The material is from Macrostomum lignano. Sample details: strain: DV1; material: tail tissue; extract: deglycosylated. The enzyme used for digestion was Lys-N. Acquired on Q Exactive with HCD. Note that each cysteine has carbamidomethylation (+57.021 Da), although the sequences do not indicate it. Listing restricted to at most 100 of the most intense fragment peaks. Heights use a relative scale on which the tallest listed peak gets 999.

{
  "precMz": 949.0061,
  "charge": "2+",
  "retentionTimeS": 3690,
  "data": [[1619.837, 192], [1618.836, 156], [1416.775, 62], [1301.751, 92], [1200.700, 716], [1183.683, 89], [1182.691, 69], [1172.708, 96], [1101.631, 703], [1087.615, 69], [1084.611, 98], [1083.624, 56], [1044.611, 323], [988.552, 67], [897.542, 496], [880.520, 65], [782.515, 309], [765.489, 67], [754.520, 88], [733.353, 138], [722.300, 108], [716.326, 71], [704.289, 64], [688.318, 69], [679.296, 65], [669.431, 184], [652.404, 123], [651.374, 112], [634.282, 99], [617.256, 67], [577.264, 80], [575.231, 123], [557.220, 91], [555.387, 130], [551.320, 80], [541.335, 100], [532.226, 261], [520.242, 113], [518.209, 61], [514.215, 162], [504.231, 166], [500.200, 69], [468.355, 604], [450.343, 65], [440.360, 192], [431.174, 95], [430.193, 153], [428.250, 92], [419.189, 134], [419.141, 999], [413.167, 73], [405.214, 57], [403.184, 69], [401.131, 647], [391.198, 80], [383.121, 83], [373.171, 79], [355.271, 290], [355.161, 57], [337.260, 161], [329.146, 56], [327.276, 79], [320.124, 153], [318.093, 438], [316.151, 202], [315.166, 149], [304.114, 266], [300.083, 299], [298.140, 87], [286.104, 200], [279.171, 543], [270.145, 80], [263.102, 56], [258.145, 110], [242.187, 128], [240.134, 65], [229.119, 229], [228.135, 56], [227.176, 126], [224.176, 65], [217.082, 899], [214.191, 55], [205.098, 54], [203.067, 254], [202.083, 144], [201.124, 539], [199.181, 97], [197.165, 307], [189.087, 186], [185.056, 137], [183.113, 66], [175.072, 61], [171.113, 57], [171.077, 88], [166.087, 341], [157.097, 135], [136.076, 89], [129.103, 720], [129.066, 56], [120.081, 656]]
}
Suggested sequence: KLLISNLDFGVTDSDLF
How sure: 0.99
Other possibilities: none close
Modified residues: none
Formula: C87H137N19O28
Mass error: +5.1 ppm
Share of listed intensity explained: 59%
Observed mass: 1895.998 Da
Labelled peaks: 419.14 -> TDSD internal | 1200.70 -> b11 | 1101.63 -> b10 | 120.08 -> imm. F | 468.36 -> b4 | 279.17 -> y2 | 897.54 -> b8 | 318.09 -> DSD internal | 166.09 -> y1 | 1044.61 -> b9 | 782.52 -> b7 | 300.08 -> DSD-H2O internal | 355.27 -> b3 | 304.11 -> TDS internal | 316.15 -> VTD internal | 286.10 -> TDS-H2O internal | 440.36 -> a4 | 1619.84 -> b15 isotope | 669.43 -> b6 | 337.26 -> b3-H2O | 1618.84 -> b15 | 320.12 -> DFG internal | 430.19 -> SNLD internal | 315.17 -> ISN internal | 555.39 -> b5 | 242.19 -> b2 | 652.40 -> b6-NH3 | 651.37 -> b12++ | 258.15 -> GVT internal | 1084.61 -> b10-NH3 | 1172.71 -> a11 | 1301.75 -> b12 | 428.25 -> LISN internal | 1183.68 -> b11-NH3 | 754.52 -> a7 | 298.14 -> VTD-H2O internal | 551.32 -> b10++ | 327.28 -> a3 | 373.17 -> GVTD internal | 1182.69 -> b11-H2O | 403.18 -> VTDS internal | 765.49 -> b7-NH3 | 450.34 -> b4-H2O | 240.13 -> GVT-H2O internal | 679.30 -> y6-H2O | 880.52 -> b8-NH3 | 224.18 -> b2-H2O | 1416.78 -> b13 | 405.21 -> FGVT internal | 1083.62 -> b10-H2O | 214.19 -> a2